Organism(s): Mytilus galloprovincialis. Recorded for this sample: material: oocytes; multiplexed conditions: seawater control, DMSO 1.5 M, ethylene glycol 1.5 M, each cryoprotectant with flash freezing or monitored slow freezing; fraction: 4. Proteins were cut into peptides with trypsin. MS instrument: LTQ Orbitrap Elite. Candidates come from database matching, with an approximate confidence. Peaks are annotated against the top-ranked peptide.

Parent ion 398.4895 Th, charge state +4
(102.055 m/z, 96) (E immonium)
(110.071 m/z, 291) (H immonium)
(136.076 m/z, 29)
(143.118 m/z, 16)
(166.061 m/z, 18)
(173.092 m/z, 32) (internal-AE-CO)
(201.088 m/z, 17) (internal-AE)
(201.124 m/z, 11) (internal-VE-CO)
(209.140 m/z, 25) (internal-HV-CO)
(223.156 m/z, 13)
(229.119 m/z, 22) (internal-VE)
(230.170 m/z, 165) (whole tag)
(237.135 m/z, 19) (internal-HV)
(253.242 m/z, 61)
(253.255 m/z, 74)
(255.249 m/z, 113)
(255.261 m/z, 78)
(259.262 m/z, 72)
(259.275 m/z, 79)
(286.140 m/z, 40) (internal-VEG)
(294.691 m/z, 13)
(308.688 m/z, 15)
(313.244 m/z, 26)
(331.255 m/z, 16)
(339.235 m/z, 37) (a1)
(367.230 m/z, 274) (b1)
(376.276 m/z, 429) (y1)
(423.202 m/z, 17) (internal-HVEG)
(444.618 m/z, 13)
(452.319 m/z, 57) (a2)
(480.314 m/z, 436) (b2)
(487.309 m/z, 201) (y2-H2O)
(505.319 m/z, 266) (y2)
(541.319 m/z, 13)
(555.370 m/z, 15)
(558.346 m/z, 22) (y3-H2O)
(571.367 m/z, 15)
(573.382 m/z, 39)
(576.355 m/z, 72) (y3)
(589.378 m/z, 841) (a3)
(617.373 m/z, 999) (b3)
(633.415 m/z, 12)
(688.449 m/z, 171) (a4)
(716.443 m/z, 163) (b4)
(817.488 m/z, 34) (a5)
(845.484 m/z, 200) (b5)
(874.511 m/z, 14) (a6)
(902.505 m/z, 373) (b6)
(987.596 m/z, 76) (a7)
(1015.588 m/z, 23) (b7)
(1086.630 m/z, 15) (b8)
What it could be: {"[TMT6plex]-HIHVEGIAEK[TMT6plex]": "99%"}
Modified residues: a TMT 6/10/11-plex tag on the N-terminus and a TMT 6/10/11-plex tag on K10
Calculated mass: 1589.9295 Da
Error: -0.4 ppm
Backbone bonds with an ion: 9 of 9
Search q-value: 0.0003
Species: Mytilus galloprovincialis
Observed mass: 1589.929 Da